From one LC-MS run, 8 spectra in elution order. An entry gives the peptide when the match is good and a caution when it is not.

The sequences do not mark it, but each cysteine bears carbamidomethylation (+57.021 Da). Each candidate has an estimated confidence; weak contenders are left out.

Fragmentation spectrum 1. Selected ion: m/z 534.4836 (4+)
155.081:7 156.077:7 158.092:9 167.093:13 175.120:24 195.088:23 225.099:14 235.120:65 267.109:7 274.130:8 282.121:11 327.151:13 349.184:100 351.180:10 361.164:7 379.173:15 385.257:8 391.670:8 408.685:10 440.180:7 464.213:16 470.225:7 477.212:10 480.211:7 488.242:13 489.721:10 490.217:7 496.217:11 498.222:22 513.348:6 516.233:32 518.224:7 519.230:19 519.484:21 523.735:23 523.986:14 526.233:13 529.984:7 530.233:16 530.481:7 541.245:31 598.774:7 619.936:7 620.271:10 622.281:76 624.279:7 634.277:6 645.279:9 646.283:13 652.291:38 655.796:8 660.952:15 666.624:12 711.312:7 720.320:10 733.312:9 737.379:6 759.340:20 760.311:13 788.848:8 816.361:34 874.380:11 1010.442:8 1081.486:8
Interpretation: HPGSHHEDR[Deamidated]AGHGHSADSSR (fairly confident)
Annotation:
mz,ion
175.120,y1
349.184,y3
464.213,y4
622.281,y6
759.340,y7
816.361,y8
408.685,y8^2+
477.212,y9^2+
1010.442,y10
1081.486,y11
541.245,y11^2+
361.164,y11^3+
634.277,y18^3+
666.624,y19^3+
235.120,b2
379.173,b4
516.233,b5
327.151,b6^2+
391.670,b7^2+
158.092,y1-17
518.224,y5-17
733.312,y14-17^2+
274.130,b3-18
498.222,b5-18
440.180,b8-18^2+
351.180,a4
529.984,precursor-18^4+
530.233,precursor-17^4+
155.081,internal PG
167.093,internal GH-28
195.088,internal GH
225.099,internal SH
267.109,internal HE
282.121,internal GSH
645.279,internal PGSHHE
530.481,precursor-17^4+ M+1

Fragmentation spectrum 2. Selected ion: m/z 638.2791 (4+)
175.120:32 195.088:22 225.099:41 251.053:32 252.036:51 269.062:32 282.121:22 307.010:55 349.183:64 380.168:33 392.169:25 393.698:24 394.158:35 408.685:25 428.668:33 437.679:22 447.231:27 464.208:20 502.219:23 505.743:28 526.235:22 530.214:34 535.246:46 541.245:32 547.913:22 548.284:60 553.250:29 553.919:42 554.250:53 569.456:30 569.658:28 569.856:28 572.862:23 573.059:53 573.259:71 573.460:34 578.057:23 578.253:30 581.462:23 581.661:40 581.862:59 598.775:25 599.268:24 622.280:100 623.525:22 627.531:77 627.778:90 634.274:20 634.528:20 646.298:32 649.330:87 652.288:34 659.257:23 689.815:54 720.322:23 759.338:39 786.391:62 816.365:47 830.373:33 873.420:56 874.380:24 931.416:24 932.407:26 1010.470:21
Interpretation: DGSRHPGSHHEDR[Deamidated]AGHGHSADSSR (leaning); or DGSRHPGSHHEDRAGHGHSADSSR at M+1 (doubtful)
Annotation (top candidate):
mz,ion
175.120,y1
349.183,y3
464.208,y4
535.246,y5
622.280,y6
759.338,y7
380.168,y7^2+
816.365,y8
408.685,y8^2+
541.245,y11^2+
634.274,y18^3+
553.250,b5
931.416,b9
599.268,b11^2+
526.235,b10-17^2+
282.121,internal GSH

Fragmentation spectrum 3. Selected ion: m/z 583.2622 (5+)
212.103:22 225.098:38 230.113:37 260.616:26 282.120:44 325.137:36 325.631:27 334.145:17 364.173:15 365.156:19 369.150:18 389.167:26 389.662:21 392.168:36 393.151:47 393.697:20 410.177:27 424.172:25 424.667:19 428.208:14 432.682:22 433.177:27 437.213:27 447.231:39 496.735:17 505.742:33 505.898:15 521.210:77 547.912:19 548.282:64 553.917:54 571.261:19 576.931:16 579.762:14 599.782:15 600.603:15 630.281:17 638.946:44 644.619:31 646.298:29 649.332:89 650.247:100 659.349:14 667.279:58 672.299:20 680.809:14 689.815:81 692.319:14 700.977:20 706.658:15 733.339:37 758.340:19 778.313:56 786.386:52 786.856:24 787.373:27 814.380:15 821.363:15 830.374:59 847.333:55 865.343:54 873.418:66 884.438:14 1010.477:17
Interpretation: QGSHQEQSVDRSGHSGSHHSHTTSQGR at M+1 (leaning); or QGSHQEQ[Deamidated]SVDRSGHSGSHHSHTTSQGR (doubtful)
Annotation (top candidate):
mz,ion
447.231,y4
548.282,y5
649.332,y6
786.386,y7
393.697,y7^2+
873.418,y8
437.213,y8^2+
1010.477,y9
505.742,y9^2+
646.298,y12^2+
689.815,y13^2+
758.340,y14^2+
505.898,y14^3+
786.856,y15^2+
830.374,y16^2+
553.917,y16^3+
410.177,b4
667.279,b6
334.145,b6^2+
428.208,y8-18^2+
496.735,y9-18^2+
680.809,y13-18^2+
821.363,y16-18^2+
392.168,b4-18
393.151,b4-17
521.210,b5-17
260.616,b5-18^2+
325.137,b6-18^2+
325.631,b6-17^2+
778.313,b7-17
389.167,b7-18^2+
389.662,b7-17^2+
865.343,b8-17
432.682,b8-18^2+
433.177,b8-17^2+
225.098,internal SH
282.120,internal GSH
369.150,internal SGHS

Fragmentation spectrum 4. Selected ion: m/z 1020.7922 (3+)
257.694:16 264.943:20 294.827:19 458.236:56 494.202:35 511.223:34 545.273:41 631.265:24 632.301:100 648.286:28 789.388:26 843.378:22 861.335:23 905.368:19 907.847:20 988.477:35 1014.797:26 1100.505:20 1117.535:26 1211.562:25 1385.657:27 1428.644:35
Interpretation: QSGTHHTESSSHGQAVSSHEQ[Deamidated]ARSSPGER at M+1 (tentative); or QSGTHHTESSSHGQAVSSHEQARSSPGER at M+2 (doubtful); or QSGTHHTESSSHGQ[Deamidated]AVSSHEQARSSPGER at M+1 (doubtful); or Q[Deamidated]SGTHHTESSSHGQAVSSHEQARSSPGER at M+1 (doubtful)
Annotation (top candidate):
mz,ion
458.236,y4
545.273,y5
632.301,y6
988.477,y9
1117.535,y10
1428.644,y13
511.223,b5
648.286,b6
1100.505,y10-17
494.202,b5-17
631.265,b6-17
861.335,b8-17
1014.797,precursor-17^3+

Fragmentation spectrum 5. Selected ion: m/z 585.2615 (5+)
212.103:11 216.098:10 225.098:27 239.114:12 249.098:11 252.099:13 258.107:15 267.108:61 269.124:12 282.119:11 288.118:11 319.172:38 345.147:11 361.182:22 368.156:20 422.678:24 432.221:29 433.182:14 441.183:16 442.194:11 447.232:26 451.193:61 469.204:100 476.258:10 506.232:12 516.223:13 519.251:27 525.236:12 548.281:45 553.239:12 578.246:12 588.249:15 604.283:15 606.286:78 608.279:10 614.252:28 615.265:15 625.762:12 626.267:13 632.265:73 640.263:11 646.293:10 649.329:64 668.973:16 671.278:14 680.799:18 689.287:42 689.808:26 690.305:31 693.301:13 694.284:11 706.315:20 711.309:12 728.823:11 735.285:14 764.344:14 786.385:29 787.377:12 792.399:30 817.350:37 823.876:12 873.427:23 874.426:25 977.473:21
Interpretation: HETTYGQTGEATGHGHSGHGQSTQR[Deamidated]GSR (tentative)
Annotation:
mz,ion
319.172,y3
476.258,y4
792.399,y7
977.473,y9
823.876,y16^2+
668.973,y20^3+
764.344,y23^3+
267.108,b2
368.156,b3
469.204,b4
632.265,b5
689.287,b6
345.147,b6^2+
817.350,b7
588.249,b11^2+
689.808,y13-17^2+
249.098,b2-18
451.193,b4-18
614.252,b5-18
671.278,b6-18
239.114,a2
216.098,internal QS
225.098,internal HS
258.107,internal GEA
282.119,internal GHS
288.118,internal TGE
690.305,y13-17^2+ M+1

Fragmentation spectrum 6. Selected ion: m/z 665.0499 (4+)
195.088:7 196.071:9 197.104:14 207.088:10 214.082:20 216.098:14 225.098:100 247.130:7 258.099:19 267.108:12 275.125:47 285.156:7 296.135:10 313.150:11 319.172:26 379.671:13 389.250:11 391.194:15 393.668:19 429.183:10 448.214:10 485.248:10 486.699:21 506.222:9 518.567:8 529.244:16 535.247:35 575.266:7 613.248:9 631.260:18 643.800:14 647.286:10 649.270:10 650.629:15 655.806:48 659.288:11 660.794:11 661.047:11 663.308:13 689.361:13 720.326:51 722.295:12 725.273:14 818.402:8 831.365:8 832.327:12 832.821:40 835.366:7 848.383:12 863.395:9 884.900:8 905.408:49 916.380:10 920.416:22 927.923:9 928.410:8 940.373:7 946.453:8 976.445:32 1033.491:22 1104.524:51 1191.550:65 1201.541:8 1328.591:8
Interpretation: HHEASSHADISRHSQAGQGQSEGSR at M+1 (tentative); or HHEASSHADISRHSQ[Deamidated]AGQGQSEGSR (doubtful)
Annotation (top candidate):
mz,ion
319.172,y3
448.214,y4
535.247,y5
663.308,y6
720.326,y7
848.383,y8
905.408,y9
976.445,y10
275.125,b2
649.270,b6
393.668,b7^2+
429.183,b8^2+
486.699,b9^2+
216.098,y4-17^2+
831.365,y8-17
631.260,b6-18
655.806,b12-18^2+
247.130,a2
197.104,internal SH-28
207.088,internal SH-18
225.098,internal SH
267.108,internal HE
296.135,internal SHA

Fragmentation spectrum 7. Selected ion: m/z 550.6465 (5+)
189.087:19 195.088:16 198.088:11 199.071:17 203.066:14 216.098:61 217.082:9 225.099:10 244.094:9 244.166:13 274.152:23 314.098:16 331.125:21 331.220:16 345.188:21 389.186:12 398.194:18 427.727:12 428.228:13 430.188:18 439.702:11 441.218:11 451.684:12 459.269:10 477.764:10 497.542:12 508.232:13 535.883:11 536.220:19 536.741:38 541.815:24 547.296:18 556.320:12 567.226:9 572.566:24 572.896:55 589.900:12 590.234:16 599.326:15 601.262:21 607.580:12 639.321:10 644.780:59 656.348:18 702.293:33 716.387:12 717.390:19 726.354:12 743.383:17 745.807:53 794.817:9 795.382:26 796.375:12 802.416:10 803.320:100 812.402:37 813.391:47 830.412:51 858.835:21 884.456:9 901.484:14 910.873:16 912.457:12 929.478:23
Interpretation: TSRPR[Deamidated]GSSVSQDSDSEGHSEDSERR (fairly confident)
Annotation:
mz,ion
331.220,y2
547.296,y4
274.152,y4^2+
439.702,y7^2+
508.232,y8^2+
536.741,y9^2+
601.262,y10^2+
644.780,y11^2+
430.188,y11^3+
702.293,y12^2+
745.807,y13^2+
497.542,y13^3+
803.320,y14^2+
535.883,y14^3+
910.873,y16^2+
607.580,y16^3+
189.087,b2
345.188,b3
599.326,b5
656.348,b6
743.383,b7
830.412,b8
929.478,b9
794.817,y14-17^2+
858.835,y15-17^2+
639.321,b6-17
726.354,b7-17
812.402,b8-18
813.391,b8-17
912.457,b9-17
802.416,a8
901.484,a9
195.088,internal GH
198.088,internal SQ-18
199.071,internal SE-18
203.066,internal DS
216.098,internal SQ
217.082,internal SE
225.099,internal HS
244.094,internal QD
331.125,internal SQD
536.220,y14^3+ M+1

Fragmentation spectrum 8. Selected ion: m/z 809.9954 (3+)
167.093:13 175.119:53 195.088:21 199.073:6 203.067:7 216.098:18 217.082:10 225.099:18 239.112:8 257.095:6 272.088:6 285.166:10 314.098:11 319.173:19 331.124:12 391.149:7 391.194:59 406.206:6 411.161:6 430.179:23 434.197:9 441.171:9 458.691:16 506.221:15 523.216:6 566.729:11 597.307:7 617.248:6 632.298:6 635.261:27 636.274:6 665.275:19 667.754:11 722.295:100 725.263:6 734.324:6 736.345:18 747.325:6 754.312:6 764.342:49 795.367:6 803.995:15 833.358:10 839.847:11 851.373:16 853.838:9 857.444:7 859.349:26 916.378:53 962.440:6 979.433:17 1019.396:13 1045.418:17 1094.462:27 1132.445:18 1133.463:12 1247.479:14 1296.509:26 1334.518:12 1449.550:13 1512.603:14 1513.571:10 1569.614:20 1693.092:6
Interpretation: RQGS[Phospho]SVSQDRDSEGHSEDSER (tentative); or RQGSS[Phospho]VSQDRDSEGHSEDSER (doubtful); or RQGSSVS[Phospho]QDRDSEGHSEDSER (doubtful)
Annotation (top candidate):
mz,ion
175.119,y1
391.194,y3
506.221,y4
635.261,y5
722.295,y6
859.349,y7
430.179,y7^2+
916.378,y8
458.691,y8^2+
1045.418,y9
523.216,y9^2+
1132.445,y10
566.729,y10^2+
1247.479,y11
285.166,b2
1512.603,b13
1569.614,b14
853.838,b15^2+
1019.396,b18^2+
617.248,y5-18
597.307,b6-98
803.995,precursor-18^3+
167.093,internal GH-28
195.088,internal GH
199.073,internal SE-18
203.067,internal DS
216.098,internal SQ
217.082,internal SE
225.099,internal HS
331.124,internal SQD
411.161,internal SEGH

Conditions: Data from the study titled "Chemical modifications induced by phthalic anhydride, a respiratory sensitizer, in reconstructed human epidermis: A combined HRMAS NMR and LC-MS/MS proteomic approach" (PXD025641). In terms of species, the sample is from Homo sapiens. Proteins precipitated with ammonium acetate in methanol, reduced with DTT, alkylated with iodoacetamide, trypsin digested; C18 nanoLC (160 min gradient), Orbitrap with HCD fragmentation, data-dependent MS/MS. Sample conditions: material: reconstructed human epidermis; treatment: phthalic anhydride (13C). The digestion used trypsin. The instrument used was Q Exactive HF.